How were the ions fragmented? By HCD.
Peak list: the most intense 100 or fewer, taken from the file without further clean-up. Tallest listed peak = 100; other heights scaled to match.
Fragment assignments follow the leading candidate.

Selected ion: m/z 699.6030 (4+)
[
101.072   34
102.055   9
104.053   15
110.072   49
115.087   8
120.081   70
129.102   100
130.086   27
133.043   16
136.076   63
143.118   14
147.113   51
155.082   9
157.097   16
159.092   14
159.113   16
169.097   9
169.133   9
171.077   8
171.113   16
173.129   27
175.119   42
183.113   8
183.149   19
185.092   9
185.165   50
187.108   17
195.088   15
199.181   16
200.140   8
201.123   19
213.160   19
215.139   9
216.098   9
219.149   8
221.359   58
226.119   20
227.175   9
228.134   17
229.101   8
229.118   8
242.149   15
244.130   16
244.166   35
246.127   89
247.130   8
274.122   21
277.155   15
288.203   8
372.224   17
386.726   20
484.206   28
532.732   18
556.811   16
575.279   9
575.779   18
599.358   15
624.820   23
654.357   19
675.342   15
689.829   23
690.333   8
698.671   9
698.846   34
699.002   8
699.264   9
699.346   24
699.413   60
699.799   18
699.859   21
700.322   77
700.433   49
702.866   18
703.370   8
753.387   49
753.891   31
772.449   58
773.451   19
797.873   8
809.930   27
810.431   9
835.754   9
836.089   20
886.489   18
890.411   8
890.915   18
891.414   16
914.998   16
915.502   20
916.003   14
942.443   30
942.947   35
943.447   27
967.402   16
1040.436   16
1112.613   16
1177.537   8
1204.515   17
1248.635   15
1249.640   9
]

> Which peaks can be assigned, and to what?
* 129.102 = y1-H2O
* 246.127 = a2
* 120.081 = immonium F
* 772.449 = y6
* 147.113 = y1
* 753.387 = y14++
* 110.072 = immonium H
* 101.072 = immonium Q
* 753.891 = y14++ 13C
* 484.206 = b8++
* 130.086 = y1-NH3
* 809.930 = y15++
* 624.820 = y11++
* 274.122 = b2
* 226.119 = internal-GVS-H2O
* 915.502 = y17++ 13C
* 386.726 = y6++
* 773.451 = y6 13C
* 702.866 = y13++
* 886.489 = y7
* 532.732 = b9++
* 372.224 = y3
* 133.043 = a1
* 914.998 = y17++
* 967.402 = b8
* 244.130 = internal-GVS
* 1248.635 = y11
* 916.003 = y17++ 13C2
* 1249.640 = y11 13C
* 810.431 = y15++ 13C
* 1177.537 = b10
* 703.370 = y13++ 13C
* 247.130 = a2 13C

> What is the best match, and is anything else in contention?
#1 C(cam)LQNAQHDPLLTGVSSSTNPFRPQK, 0.99

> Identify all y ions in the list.
y1, y3, y6, y7, y11, y13, y14, y15 and y17.